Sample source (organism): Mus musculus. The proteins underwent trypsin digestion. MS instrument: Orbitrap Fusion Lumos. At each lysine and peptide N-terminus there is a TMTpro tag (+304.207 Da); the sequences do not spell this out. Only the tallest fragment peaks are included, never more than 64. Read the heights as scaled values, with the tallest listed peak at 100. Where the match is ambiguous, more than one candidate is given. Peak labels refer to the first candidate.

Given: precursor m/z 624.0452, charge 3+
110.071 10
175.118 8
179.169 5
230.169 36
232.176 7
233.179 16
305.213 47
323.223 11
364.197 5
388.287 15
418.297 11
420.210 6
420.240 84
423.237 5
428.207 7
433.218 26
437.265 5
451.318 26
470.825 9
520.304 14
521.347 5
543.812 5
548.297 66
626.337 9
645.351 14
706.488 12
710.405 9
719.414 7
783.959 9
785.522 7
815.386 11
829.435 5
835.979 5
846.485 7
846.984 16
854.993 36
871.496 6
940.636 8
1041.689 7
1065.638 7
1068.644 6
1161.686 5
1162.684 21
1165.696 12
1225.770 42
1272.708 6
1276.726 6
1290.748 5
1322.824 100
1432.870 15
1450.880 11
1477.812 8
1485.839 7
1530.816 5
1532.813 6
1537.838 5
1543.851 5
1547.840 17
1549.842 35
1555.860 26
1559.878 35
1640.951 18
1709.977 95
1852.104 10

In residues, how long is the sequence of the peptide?
Its length is 9 residues.

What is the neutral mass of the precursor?
1869.114 Da, i.e. (m/z − 1.00728) × 3.

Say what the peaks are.
1322.824 (y7), 420.240 (b1), 548.297 (b2), 305.213 (intact tag), 1225.770 (y6), 451.318 (y1), 1432.870 (y8-H2O), 645.351 (b3), 520.304 (a2), 1450.880 (y8), 470.825 (y3++), 710.405 (b8++), 940.636 (y3), 1041.689 (y4), 829.435 (b5), 521.347 (y4++)

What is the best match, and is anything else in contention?
DQPPSTGKK
Est. probability: 0.99